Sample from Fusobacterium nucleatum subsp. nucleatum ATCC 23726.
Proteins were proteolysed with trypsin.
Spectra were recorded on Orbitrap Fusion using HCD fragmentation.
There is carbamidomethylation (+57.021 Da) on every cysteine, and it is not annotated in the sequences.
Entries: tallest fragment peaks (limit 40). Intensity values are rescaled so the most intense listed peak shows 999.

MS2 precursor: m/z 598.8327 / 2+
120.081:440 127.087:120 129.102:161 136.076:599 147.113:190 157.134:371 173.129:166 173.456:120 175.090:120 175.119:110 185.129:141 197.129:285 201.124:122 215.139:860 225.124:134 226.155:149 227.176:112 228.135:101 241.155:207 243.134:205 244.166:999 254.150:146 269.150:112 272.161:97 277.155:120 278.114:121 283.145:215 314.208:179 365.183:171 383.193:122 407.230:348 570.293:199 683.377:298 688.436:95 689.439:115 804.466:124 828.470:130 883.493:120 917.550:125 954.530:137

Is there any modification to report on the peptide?
None.

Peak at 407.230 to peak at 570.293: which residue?
The gap equals 163.063 and corresponds to tyrosine (Y), which has a residue mass of 163.063.

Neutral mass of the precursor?
Mass (neutral) 1195.651 Da, computed as (m/z − 1.00728) × 2.

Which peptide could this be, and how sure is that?
1. ELASIIYYPK: firm

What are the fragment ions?
y1-H2O = 129.102 | immonium Y = 136.076 | y1 = 147.113 | int LA-CO = 157.134 | int SI-CO = 173.129 | int LA = 185.129 | int SI = 201.124 | a2 = 215.139 | b2-H2O = 225.124 | y2-H2O = 226.155 | int II = 227.176 | b2 = 243.134 | y2 = 244.166 | int LAS-H2O = 254.150 | int LAS = 272.161 | int IY = 277.155 | int SII = 314.208 | b4-H2O = 383.193 | y3 = 407.230 | y4 = 570.293 | y5 = 683.377 | y7 = 883.493 | y8 = 954.530

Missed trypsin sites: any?
The peptide contains none.

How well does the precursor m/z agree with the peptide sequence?
Taking 598.8317 as the calculated m/z, the error equals +1.6 ppm.

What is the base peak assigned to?
You are looking at y2 at m/z 244.166, which corresponds to the last 2 residues (PK), charge 1+.

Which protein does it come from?
Fructose-1,6-bisphosphatase class 3 (fbp, Q8RFB5), residues 82 to 91.